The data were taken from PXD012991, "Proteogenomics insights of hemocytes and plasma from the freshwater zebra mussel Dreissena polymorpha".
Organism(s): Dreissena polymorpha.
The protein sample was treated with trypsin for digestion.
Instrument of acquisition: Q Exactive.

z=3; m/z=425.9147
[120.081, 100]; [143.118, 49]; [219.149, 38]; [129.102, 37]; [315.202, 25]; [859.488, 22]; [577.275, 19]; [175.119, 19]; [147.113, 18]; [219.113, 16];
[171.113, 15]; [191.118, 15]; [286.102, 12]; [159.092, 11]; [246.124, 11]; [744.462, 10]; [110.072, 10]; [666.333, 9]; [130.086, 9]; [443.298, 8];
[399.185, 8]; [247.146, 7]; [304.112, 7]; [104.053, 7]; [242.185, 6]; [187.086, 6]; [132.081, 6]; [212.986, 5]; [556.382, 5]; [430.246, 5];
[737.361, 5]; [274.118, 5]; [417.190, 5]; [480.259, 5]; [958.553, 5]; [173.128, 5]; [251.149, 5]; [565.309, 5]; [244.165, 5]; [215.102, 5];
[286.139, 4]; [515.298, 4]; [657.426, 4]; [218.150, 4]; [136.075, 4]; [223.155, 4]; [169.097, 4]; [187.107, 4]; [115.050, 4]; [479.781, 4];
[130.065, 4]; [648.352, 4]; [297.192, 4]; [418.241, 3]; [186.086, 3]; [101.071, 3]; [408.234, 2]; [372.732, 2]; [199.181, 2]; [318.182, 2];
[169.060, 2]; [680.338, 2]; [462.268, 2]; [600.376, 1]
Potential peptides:
#1 VFAVDSTLKPAK | 0.99
Monoisotopic mass: 1274.7234 Da; Precursor error: -0.9 ppm; Share of listed intensity explained: 71%; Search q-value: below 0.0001; Species: Dreissena polymorpha; Residues whose order the peaks leave open: V1-F2
Ion assignments:
120.08,Imm-F
143.12,internal-AV-CO
219.15,a2
129.10,y1-H2O
315.20,y3
859.49,y8
147.11,y1
219.11,internal-FA
171.11,internal-AV
191.12,internal-FA-CO
286.10,internal-DST-H2O
744.46,y7
130.09,y1-NH3
443.30,y4
247.15,b2
304.11,internal-DST
242.19,internal-LK
556.38,y5
430.25,y8^2
958.55,y9
565.31,b11^2
215.10,internal-VD
286.14,internal-AVD
515.30,y10^2
657.43,y6
218.15,y2
169.10,internal-PA
187.11,internal-VD-CO
479.78,y9^2
297.19,y3-H2O
372.73,y7^2
318.18,b3